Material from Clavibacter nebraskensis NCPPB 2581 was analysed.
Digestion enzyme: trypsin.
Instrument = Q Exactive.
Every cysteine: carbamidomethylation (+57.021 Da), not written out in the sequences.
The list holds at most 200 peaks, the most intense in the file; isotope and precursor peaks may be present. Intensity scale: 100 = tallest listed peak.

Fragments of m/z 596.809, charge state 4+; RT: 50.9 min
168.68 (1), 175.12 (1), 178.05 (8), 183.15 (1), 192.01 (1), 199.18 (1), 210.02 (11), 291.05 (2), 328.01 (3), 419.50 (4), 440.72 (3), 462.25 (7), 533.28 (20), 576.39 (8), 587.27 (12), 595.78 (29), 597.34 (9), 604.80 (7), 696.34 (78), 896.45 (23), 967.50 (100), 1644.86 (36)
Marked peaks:
ion	m/z
y1	175.12
y3	462.25
y4	533.28
y5	696.34
y7	896.45
y8	967.50
Peptide matches:
#1 QHQQGKPTSTNPIASIYAWTR, probability 0.90
Mods: none
Molecular formula: C105H162N32O32
Calculated mass: 2383.2033 Da
Intensity explained: 63%
Protein match: Isocitrate dehydrogenase [NADP] (icdA, A0AAI8ZJD1)
Protein positions: 317-337
Organism: Clavibacter nebraskensis
Neutral mass: 2383.207 Da